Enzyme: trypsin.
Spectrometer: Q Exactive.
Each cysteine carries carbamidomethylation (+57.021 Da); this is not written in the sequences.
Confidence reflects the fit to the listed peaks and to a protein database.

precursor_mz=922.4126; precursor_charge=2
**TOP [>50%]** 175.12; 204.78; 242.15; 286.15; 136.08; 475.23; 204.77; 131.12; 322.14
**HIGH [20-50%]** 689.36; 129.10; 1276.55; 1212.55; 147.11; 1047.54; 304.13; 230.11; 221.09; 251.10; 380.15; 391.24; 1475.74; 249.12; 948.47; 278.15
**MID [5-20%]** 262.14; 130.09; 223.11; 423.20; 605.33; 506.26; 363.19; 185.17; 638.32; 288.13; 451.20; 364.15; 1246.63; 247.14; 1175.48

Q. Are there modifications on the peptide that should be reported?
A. Yes, it bears oxidation on M10.

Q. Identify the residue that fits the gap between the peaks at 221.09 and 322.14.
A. Gap of 101.05 observed, consistent with residue mass 101.05 for threonine (T).

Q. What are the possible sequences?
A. YGTFVFETNM[Oxidation]FQTDK (confidence 0.99)

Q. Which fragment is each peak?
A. 129.10: y1-H2O; 130.09: y1-NH3; 136.08: immonium Y; 147.11: y1; 221.09: b2; 262.14: y2; 304.13: b3-H2O; 322.14: b3; 363.19: y3; 451.20: b4-H2O; 638.32: y5; 1212.55: y10-CH4SO; 1276.55: y10

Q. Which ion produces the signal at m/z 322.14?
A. Peak at m/z 322.14, assigned b3: the first 3 residues (YGT), charge 1+.